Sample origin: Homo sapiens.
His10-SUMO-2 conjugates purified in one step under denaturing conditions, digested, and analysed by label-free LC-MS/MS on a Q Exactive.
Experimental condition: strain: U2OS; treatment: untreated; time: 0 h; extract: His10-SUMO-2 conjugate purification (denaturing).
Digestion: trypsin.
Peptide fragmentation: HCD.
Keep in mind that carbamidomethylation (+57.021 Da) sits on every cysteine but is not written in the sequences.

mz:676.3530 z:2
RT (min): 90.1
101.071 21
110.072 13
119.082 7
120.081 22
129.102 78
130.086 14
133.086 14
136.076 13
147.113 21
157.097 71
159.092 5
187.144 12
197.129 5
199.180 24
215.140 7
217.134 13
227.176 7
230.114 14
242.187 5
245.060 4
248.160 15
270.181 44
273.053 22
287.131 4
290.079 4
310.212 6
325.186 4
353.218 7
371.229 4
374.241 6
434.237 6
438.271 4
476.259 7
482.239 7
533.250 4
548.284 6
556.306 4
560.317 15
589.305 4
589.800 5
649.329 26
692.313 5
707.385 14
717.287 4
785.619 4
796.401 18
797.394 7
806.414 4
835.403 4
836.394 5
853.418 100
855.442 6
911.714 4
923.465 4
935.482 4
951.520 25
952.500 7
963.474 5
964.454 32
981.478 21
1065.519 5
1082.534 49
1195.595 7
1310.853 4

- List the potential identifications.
  (carb)-LLTQGFTNWTK
Conf.: 99%
Alternatives: n/a

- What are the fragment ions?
  101.071 → imm(Q)
120.081 → imm(F)
129.102 → a1
130.086 → y1-NH3
147.113 → y1
157.097 → b1
159.092 → imm(W)
187.144 → internal-LT-CO
197.129 → internal-LT-H2O
215.140 → internal-LT
230.114 → internal-TQ
242.187 → a2
248.160 → y2
270.181 → b2
353.218 → b3-H2O
371.229 → b3
434.237 → y3
482.239 → y8-H2O²⁺
533.250 → y9-NH3²⁺
548.284 → y4
556.306 → b5
589.305 → y10-H2O²⁺
589.800 → y10-NH3²⁺
649.329 → y5
796.401 → y6
835.403 → y7-H2O
836.394 → y7-NH3
853.418 → y7
963.474 → y8-H2O
964.454 → y8-NH3
981.478 → y8
1082.534 → y9
1195.595 → y10

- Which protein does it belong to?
  SWI/SNF-related matrix-associated actin-dependent regulator of chromatin subfamily A member 1 (SMARCA1, P28370), residues 840 to 850.

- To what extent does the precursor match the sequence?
  Calculation gives m/z 676.3539, hence an error of -1.3 ppm.

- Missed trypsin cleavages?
  Count: 0.

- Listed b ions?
  b1, b2, b3 and b5.